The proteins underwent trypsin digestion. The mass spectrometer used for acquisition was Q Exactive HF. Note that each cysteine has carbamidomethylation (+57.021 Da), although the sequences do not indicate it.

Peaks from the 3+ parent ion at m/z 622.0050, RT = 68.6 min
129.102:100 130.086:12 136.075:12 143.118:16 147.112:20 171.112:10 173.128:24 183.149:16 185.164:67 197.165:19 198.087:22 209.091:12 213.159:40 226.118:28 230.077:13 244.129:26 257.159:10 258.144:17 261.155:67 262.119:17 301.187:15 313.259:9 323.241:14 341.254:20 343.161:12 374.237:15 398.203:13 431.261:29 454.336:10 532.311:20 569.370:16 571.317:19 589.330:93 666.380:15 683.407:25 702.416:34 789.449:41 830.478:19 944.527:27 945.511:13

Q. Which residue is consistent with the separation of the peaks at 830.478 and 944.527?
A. The spacing of 114.049 matches asparagine (N), whose residue mass is 114.043.

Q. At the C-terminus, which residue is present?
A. Lysine [K].

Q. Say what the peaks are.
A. 147.112 y1; 261.155 y2; 374.237 y3; 431.261 y4; 532.311 y5; 589.330 y6; 702.416 y7; 789.449 y8; 341.254 b3; 454.336 b4; 569.370 b5; 683.407 b6; 830.478 b7; 944.527 b8; 129.102 y1-18; 130.086 y1-17; 244.129 y2-17; 258.144 y5-17(2+); 571.317 y6-18; 323.241 b3-18; 666.380 b6-17; 313.259 a3; 143.118 int LG-28; 171.112 int LG; 185.164 int IV-28; 213.159 int IV; 230.077 int DN; 262.119 int NF; 343.161 int LDN

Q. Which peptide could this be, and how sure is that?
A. KIVLDNFNMSLGTGLNK [99%]

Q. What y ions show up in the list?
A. y1, y2, y3, y4, y5, y6, y7 and y8.

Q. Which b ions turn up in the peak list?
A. b3, b4, b5, b6, b7 and b8.